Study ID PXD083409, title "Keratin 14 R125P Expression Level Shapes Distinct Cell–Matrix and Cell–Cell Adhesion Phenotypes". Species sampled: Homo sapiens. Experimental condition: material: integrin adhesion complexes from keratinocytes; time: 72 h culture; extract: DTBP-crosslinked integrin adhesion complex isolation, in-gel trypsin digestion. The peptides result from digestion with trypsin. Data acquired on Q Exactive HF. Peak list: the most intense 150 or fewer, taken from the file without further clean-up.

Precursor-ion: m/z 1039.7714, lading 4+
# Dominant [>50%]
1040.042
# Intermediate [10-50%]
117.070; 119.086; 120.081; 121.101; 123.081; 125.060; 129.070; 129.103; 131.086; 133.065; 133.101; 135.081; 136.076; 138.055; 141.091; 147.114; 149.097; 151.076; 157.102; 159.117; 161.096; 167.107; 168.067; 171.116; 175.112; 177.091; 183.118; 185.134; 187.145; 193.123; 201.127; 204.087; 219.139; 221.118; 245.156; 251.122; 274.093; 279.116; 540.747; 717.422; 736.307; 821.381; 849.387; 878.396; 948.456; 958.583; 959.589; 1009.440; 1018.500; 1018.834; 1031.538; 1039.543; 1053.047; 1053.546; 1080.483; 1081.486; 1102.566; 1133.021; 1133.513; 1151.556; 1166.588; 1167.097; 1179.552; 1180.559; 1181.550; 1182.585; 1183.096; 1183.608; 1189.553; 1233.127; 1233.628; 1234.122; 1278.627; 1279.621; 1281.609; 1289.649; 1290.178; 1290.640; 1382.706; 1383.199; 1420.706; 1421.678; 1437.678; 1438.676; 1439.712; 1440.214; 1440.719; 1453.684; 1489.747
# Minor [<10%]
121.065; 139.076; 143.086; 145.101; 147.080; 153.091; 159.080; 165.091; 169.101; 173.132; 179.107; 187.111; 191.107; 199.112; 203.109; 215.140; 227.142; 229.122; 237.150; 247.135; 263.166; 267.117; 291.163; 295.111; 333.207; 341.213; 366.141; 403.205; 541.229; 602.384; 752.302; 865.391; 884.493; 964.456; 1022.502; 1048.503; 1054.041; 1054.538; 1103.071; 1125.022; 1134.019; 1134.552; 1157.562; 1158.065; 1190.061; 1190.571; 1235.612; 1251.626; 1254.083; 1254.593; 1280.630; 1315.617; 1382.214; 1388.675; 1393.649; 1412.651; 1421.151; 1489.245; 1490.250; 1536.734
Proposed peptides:
  DASRDYIGMAVVDGQLTC[Carbamidomethyl]VYNLGDREAELQVDQILTK (confidence 90%)
Formula: C177H287N49O62S2 | Bonds covered: 15 of 36 | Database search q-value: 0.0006 | Protein match: Laminin subunit alpha-3 (LAMA3, Q16787) | Location: 2443-2479 | Organism: Homo sapiens | Measured neutral mass: 4155.056 Da
What each peak is: b10 (1080.48); y21++ isotope (1233.63); b11 (1179.55); y21++ (1233.13); y21++ 2nd isotope (1234.12); b10 isotope (1081.49); y25++ isotope (1440.21); y25++ 2nd isotope (1440.72); y22++ (1289.65); b9 (1009.44); y24++ isotope (1382.71); y25++ (1439.71); b11 isotope (1180.56); y1 (147.11); y26++ isotope (1489.75); y20++ isotope (1183.10); b8 (878.40); y20++ (1182.59); y18++ (1053.05); y18++ isotope (1053.55); b10++ (540.75); b7 (821.38); b12 isotope (1279.62); y24++ 2nd isotope (1383.20); y6 (717.42); y1-H2O (129.10); b12 (1278.63); imm. Y (136.08); a11 (1151.56); y19++ (1102.57); y26++ 2nd isotope (1490.25); b12 2nd isotope (1280.63); y24++ (1382.21); y5 (602.38); b13 (1393.65); y26++ (1489.25); y18++ 2nd isotope (1054.04); a2 (159.08); y18++ 3rd isotope (1054.54); y19++ isotope (1103.07)